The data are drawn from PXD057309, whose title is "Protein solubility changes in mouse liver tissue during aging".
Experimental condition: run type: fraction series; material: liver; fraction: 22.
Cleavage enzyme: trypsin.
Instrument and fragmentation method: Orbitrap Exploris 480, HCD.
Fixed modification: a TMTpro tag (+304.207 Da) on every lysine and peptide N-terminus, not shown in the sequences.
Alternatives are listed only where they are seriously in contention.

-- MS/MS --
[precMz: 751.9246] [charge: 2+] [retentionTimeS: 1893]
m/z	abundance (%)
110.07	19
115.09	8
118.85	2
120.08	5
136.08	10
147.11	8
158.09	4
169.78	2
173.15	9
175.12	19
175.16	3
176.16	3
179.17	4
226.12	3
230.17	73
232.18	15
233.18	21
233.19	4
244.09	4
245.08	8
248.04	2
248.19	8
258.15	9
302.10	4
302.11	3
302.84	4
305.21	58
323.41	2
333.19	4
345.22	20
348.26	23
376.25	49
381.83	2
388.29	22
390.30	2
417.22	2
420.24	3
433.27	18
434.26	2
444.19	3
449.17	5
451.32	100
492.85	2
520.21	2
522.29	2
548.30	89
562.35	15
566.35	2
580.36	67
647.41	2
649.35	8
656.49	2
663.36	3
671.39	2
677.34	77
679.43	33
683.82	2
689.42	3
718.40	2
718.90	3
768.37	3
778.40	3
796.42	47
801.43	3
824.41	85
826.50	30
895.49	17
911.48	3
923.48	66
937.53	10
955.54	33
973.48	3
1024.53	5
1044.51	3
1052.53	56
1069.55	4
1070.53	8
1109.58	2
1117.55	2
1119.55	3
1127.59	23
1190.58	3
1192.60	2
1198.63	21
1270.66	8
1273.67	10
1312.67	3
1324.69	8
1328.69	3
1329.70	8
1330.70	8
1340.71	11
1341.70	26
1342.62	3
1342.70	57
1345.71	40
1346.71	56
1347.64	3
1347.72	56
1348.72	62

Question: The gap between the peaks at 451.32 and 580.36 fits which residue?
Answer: The interval measures 129.04 and matches glutamate (E), residue mass 129.04.

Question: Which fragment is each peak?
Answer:
* 120.08 = Imm-F
* 245.08 = int DE
* 302.10 = int GDE
* 305.21 = cleaved tag
* 348.26 = a1
* 376.25 = b1
* 433.27 = b2
* 449.17 = int GDEF
* 451.32 = y1
* 548.30 = b3
* 562.35 = y2-H2O
* 580.36 = y2
* 649.35 = a4
* 677.34 = b4
* 679.43 = y3
* 796.42 = a5
* 824.41 = b5
* 826.50 = y4
* 895.49 = a6
* 923.48 = b6
* 937.53 = y5-H2O
* 955.54 = y5
* 1024.53 = a7
* 1052.53 = b7
* 1109.58 = y7-H2O
* 1127.59 = y7

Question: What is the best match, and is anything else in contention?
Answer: AGDEFVEK
How sure: confident

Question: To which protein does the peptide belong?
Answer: Hydroxyacyl-coenzyme A dehydrogenase, mitochondrial (Hadh, Q61425), residues 88 to 95.

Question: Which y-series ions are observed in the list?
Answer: y1, y2, y3, y4, y5 and y7.

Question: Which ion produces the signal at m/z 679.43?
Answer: For m/z 679.43, the assignment is y3: the last 3 residues (VEK), charge 1+.